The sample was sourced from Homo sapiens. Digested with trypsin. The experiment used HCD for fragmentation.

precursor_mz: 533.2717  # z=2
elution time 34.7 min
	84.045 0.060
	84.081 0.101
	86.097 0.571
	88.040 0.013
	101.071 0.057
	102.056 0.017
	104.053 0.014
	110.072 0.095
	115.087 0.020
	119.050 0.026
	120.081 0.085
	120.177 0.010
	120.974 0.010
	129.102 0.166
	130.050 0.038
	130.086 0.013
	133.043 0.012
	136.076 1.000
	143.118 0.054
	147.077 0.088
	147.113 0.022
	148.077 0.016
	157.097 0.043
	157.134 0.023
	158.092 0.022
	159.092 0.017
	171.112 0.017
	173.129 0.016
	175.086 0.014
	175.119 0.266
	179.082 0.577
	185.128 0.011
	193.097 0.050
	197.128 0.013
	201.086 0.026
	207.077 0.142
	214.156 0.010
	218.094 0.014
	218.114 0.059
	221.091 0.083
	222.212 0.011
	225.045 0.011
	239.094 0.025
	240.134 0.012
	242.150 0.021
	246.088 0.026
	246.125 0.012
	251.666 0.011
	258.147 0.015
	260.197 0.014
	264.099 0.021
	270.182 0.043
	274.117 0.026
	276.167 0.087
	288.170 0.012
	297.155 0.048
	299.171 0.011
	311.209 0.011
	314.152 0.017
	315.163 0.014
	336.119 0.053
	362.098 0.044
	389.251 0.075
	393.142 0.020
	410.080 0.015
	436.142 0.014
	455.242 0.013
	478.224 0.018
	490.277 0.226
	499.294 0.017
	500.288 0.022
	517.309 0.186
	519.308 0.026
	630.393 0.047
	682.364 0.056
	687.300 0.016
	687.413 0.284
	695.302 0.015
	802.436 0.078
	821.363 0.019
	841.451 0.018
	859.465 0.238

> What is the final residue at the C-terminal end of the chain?
Arginine (R).

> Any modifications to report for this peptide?
Yes. The peptide carries the following: carbamylation on the N-terminus.

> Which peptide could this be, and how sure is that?
[Carbamyl]-YGDGIQLTR, 0.99

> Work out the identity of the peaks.
175.119 y(1), 276.167 y(2), 389.251 y(3), 517.309 y(4), 630.393 y(5), 687.413 y(6), 802.436 y(7), 859.465 y(8), 207.077 b(1), 264.099 b(2), 436.142 b(4), 158.092 y(1)-NH3, 499.294 y(4)-H2O, 500.288 y(4)-NH3, 841.451 y(8)-H2O, 246.088 b(2)-H2O, 179.082 a(1), 143.118 int. GI-CO, 171.112 int. GI, 214.156 int. IQ-CO, 242.150 int. IQ, 299.171 int. GIQ, 84.045 imm. Q-NH3, 86.097 imm. L/I, 88.040 imm. D, 101.071 imm. Q, 136.076 imm. Y

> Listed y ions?
y1, y2, y3, y4, y5, y6, y7 and y8.

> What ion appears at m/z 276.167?
You are looking at y(2) at m/z 276.167, which corresponds to the last 2 residues (TR), charge 1+.

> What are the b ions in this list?
b1, b2 and b4.